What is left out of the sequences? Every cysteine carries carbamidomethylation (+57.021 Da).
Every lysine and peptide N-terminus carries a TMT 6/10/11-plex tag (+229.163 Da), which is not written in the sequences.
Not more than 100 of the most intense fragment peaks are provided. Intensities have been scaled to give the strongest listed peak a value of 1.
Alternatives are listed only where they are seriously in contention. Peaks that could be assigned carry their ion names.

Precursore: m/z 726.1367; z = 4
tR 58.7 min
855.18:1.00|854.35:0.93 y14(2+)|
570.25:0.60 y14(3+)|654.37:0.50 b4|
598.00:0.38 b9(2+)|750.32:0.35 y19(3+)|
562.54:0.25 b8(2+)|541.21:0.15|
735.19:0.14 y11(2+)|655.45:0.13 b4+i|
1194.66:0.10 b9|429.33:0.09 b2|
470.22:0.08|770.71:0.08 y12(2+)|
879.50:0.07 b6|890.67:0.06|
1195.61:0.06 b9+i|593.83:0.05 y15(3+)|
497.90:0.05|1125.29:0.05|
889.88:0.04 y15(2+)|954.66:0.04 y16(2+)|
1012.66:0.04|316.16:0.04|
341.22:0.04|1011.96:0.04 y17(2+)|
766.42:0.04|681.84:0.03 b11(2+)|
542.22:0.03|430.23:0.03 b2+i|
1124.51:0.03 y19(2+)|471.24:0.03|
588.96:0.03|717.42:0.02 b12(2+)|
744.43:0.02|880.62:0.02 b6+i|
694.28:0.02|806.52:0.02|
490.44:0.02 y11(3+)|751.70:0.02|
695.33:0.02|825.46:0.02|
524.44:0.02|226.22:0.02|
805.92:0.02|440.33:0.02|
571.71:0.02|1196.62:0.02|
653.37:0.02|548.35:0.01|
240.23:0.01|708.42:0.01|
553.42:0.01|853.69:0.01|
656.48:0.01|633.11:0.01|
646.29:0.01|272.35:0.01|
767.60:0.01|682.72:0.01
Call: AQPQPQDEAPAAPAQEQTGKPQR
Probability: 99%
Precursor mass error: +1.1 ppm; Share of listed intensity explained: 66%; Bonds covered: 8 of 22; Protein: RNA cytidine acetyltransferase (PAPYR_795, A0ABQ8UV75); Residues: 405-427; Species: Paratrimastix pyriformis; Neutral mass: 2900.518 Da

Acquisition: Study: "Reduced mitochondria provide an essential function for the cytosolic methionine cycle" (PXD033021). Species of origin: Paratrimastix pyriformis. The sample: material: cells; tmt channels: differential centrifugation subcellular fractions (LOPIT). Proteins were cut into peptides with trypsin. Mass spectrometer Orbitrap Fusion, fragmentation CID. Expect fragment mass errors of up to 0.5 m/z.